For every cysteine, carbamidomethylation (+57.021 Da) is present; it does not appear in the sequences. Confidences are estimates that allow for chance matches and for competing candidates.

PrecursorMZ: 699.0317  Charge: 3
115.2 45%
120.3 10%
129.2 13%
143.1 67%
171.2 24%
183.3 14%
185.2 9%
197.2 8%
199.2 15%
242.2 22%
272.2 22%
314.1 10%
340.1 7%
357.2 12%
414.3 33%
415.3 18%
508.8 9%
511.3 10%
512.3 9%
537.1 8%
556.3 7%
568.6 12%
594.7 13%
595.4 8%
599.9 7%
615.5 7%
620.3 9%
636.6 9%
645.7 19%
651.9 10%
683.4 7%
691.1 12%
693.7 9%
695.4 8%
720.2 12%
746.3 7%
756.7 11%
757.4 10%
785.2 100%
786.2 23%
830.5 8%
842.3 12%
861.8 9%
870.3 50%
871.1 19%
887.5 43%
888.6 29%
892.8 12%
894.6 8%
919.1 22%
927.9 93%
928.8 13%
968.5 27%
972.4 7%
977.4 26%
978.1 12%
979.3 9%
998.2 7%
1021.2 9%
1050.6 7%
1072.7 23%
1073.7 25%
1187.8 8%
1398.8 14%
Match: [Carbamyl]-VVDGLGNPIDGKGPIQSTER
Probability: 0.85
Next best: anything else (confidence 0.15)
Calculated mass: 2094.0705 Da | Mass error: +1.3 ppm | Matched intensity: 53% | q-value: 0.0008 | Source protein: ATP synthase subunit alpha (atpA, A9W2R3) | Position in protein: 107-126 | Organism: Methylorubrum extorquens | Measured neutral mass: 2094.073 Da
Annotation: a1+ at 115.2, b1+ at 143.1, b2+ at 242.2, b3+ at 357.2, b4+ at 414.3, y10++ at 537.1, a6+ at 556.3, y11++ at 594.7, y5+ at 620.3, y19+++ at 651.9, y14++ at 756.7, y15++ at 785.2, y7+ at 830.5, y17++ at 870.3, y8+ at 887.5, y8+ isotope at 888.6, y18++ at 927.9, y19++ at 977.4, y10+ at 1072.7, y11+ at 1187.8

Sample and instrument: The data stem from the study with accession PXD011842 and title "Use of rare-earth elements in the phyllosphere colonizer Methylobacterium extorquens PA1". organism=Methylorubrum extorquens PA1. Conditions of this sample: strain: PA1; material: bacterial cells. Peptides were generated by digestion with trypsin. MS instrument: Orbitrap Fusion | fragmentation: HCD. Fragment masses are of low resolution, good to about 0.5 m/z.